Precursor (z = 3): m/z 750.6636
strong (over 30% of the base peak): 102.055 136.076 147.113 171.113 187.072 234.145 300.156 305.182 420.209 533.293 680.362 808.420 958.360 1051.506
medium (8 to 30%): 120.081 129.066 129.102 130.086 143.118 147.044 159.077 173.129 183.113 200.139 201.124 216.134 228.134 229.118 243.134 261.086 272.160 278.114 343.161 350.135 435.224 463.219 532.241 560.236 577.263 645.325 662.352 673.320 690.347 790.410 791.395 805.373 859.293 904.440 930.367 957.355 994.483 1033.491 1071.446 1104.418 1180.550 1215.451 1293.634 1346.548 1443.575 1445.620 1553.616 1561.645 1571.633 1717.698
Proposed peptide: LGEYNIDVLEGGEQFIDASK with an iron(III) ion in place of three protons (+52.911 Da); the site is not settled (confidence 90%)
Source protein: Anionic trypsin (Q29463); Protein positions: 73-92; Neutral mass: 2248.969 Da
Interpreted peaks: 147.113 = y1 | 234.145 = y2 | 305.182 = y3 | 420.209 = y4 | 533.293 = y5 | 680.362 = y6 | 808.420 = y7 | 994.483 = y9 | 1051.506 = y10 | 1346.548 = y12 | 1445.620 = y13 | 171.113 = b2 | 300.156 = b3 | 463.219 = b4 | 577.263 = b5 | 690.347 = b6 | 805.373 = b7 | 904.440 = b8 | 1717.698 = b15 | 129.102 = y1-H2O | 130.086 = y1-NH3 | 216.134 = y2-H2O | 662.352 = y6-H2O | 790.410 = y7-H2O | 791.395 = y7-NH3 | 1033.491 = y10-H2O | 1215.451 = y11-H2O | 560.236 = b5-NH3 | 673.320 = b6-NH3 | 143.118 = a2 | 272.160 = a3 | 435.224 = a4 | 159.077 = AS internal | 187.072 = GE internal | 200.139 = NI-CO internal | 201.124 = ID-CO internal | 228.134 = NI internal | 229.118 = ID internal | 278.114 = YN internal | 343.161 = NID internal | 350.135 = GEY internal | 102.055 = immonium E | 120.081 = immonium F | 136.076 = immonium Y

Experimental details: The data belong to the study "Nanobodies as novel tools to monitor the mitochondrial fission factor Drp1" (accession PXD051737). Species: Homo sapiens. The sample: strain: HEK293; material: cell lysate pull-down (bound fraction); extract: nanotrap immunoprecipitation. The proteins had been digested by trypsin. Data acquired on Q Exactive HF. Note that fragments of known charge are reported as if singly charged.